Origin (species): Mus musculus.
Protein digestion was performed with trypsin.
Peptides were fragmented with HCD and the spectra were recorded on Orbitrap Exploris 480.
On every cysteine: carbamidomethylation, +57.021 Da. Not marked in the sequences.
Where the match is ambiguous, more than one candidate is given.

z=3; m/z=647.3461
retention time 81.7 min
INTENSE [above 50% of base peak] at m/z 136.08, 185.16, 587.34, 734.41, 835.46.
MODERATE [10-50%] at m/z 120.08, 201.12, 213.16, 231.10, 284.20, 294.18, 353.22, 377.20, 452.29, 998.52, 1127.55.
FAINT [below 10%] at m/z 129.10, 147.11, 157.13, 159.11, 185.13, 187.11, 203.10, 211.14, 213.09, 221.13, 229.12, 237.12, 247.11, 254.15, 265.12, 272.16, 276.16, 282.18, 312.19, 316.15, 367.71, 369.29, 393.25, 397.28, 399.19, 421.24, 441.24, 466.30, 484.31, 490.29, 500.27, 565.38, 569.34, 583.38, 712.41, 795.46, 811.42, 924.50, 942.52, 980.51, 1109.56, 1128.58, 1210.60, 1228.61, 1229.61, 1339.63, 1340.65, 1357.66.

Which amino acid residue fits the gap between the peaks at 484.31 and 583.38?
Gap 99.07: valine (V), residue mass 99.07.

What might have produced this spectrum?
VLALSVETEYTFPLTEK 0.99

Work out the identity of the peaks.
[(587.34, "y5"), (136.08, "imm Y"), (185.16, "a2"), (835.46, "y7"), (734.41, "y6"), (213.16, "b2"), (998.52, "y8"), (120.08, "imm F"), (284.20, "b3"), (377.20, "y3"), (294.18, "y5++"), (201.12, "int LS"), (1127.55, "y9"), (231.10, "int ET"), (1229.61, "y10 isotope"), (159.11, "int SV-CO"), (1228.61, "y10"), (980.51, "y8-H2O"), (1357.66, "y11"), (924.50, "b9-H2O"), (254.15, "int ALS-H2O"), (265.12, "int YT"), (569.34, "y5-H2O"), (795.46, "b8-H2O"), (213.09, "int ET-H2O"), (187.11, "int SV"), (147.11, "y1"), (565.38, "b6-H2O"), (203.10, "int ET-CO"), (237.12, "int YT-CO"), (484.31, "b5"), (397.28, "b4"), (1210.60, "y10-H2O"), (583.38, "b6"), (1109.56, "y9-H2O"), (316.15, "int SVE"), (942.52, "b9"), (272.16, "int ALS"), (441.24, "int PLTE"), (229.12, "int VE"), (367.71, "y6++"), (247.11, "int YT-H2O"), (276.16, "y2"), (211.14, "int PL"), (490.29, "y4"), (312.19, "int PLT"), (129.10, "y1-H2O"), (369.29, "a4")]

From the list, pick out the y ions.
y1, y2, y3, y4, y5, y6, y7, y8, y9, y10 and y11.

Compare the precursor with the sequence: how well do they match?
Compared with the calculated m/z (647.3469), the error amounts to -1.3 ppm.

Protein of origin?
Large ribosomal subunit protein uL10 (Rplp0, P14869), residues 248 to 264.